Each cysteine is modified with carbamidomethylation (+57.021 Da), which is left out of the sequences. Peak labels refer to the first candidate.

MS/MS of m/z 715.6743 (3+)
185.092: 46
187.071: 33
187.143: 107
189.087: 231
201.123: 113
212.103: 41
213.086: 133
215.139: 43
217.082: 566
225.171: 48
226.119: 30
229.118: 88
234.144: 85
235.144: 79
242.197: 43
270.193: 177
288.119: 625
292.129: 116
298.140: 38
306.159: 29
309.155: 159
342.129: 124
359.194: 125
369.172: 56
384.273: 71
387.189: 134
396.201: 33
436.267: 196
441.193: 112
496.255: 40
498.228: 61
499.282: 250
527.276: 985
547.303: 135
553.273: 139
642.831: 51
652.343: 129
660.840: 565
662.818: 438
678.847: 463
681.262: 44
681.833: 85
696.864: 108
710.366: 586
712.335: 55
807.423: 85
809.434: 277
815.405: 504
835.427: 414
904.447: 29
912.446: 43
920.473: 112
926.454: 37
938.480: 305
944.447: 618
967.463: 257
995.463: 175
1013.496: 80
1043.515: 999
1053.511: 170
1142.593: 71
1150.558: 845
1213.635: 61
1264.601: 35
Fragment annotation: y2 at 306.159, y4 at 547.303, y5 at 710.366, y6 at 809.434, y7 at 938.480, y8 at 1053.511, y9 at 1150.558, b2 at 270.193, b4 at 527.276, b7 at 835.427, b8 at 995.463, b8++ at 498.228, y7-H2O at 920.473, a2 at 242.197, a4 at 499.282, a8 at 967.463, int PPN at 309.155, int PDE at 342.129
Call: RLPCPPNCPDEVYQLMR
Confidence: high
Alternative assignments: none
PTMs: only the fixed ones
Molecular formula: C91H145N27O27S3
Intensity explained: 39%
Protein: Tyrosine-protein kinase JAK1 (JAK1, P23458)
Protein positions: 1113-1129
Measured neutral mass: 2144.001 Da

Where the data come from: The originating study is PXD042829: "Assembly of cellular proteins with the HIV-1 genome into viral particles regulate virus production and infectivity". This one is from Homo sapiens. Conditions of this sample: strain: SupT1; material: Flag immunoprecipitate from cell lysate. Digestion: trypsin. Source instrument: Q Exactive. Note that fragments of known charge are reported as if singly charged.